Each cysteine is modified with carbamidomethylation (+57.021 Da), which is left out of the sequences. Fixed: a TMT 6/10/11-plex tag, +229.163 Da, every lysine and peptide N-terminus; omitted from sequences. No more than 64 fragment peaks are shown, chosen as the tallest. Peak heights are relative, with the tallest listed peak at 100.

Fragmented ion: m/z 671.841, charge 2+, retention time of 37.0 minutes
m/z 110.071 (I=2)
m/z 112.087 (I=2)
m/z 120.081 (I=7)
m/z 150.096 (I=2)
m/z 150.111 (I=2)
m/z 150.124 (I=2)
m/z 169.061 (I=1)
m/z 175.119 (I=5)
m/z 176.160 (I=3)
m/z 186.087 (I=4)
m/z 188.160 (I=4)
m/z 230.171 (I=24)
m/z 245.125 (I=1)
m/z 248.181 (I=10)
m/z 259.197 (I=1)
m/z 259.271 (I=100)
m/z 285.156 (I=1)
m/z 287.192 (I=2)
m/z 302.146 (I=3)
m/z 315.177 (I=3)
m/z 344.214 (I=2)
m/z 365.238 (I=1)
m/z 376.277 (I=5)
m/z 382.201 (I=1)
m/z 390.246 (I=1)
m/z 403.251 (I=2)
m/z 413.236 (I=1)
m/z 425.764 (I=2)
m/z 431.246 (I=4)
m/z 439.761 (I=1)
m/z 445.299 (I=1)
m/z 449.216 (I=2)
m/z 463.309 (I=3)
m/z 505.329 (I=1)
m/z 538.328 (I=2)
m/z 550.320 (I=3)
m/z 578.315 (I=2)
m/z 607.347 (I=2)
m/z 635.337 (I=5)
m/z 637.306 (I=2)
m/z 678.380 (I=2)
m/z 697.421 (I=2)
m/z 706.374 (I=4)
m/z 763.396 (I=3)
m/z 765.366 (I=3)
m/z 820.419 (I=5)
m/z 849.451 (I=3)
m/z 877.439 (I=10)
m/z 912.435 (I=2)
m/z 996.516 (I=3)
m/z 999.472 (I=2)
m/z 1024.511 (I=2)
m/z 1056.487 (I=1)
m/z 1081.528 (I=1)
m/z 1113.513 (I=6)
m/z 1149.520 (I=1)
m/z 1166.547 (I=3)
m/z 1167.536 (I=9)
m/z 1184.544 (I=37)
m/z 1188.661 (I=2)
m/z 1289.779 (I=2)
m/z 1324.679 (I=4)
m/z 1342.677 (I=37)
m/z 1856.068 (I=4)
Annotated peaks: 112.087 [imm. R-NH3], 120.081 [imm. F], 175.119 [y1+], 230.171 [cleaved tag], 245.125 [y2-NH3+], 259.197 [a1+], 287.192 [b1+], 302.146 [y3-NH3+], 344.214 [b2+], 403.251 [a3+], 413.236 [b3-H2O+], 431.246 [b3+], 449.216 [y4-NH3+], 550.320 [a4+], 578.315 [b4+], 635.337 [b5+], 637.306 [y7+], 678.380 [a6+], 706.374 [b6+], 763.396 [b7+], 765.366 [y9+], 820.419 [b8+], 877.439 [b9+], 912.435 [y10+], 996.516 [a10+], 999.472 [y11+], 1024.511 [b10+], 1056.487 [y12+], 1081.528 [b11+], 1342.677 [prec+]
Assignment: GGSFGAGGGFGSR 0.99
PTMs: only the fixed ones
Elemental formula: C55[13C]4H88N17[15N]O18
Matched intensity: 39%
Backbone bonds with an ion: 12 of 12
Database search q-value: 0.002
Neutral mass: 1341.667 Da
Cleavage: one end was not made by the enzyme

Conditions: Organism: Bacillus subtilis PY79. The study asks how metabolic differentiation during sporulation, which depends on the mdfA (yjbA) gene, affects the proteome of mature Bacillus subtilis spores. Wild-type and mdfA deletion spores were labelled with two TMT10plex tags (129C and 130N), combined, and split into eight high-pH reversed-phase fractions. Experimental condition: strain: PY79; material: mature spores; extract: high pH reversed-phase peptide fraction; fraction: 6. Enzyme used for proteolysis: trypsin. Measurements were performed with Orbitrap Fusion as the instrument.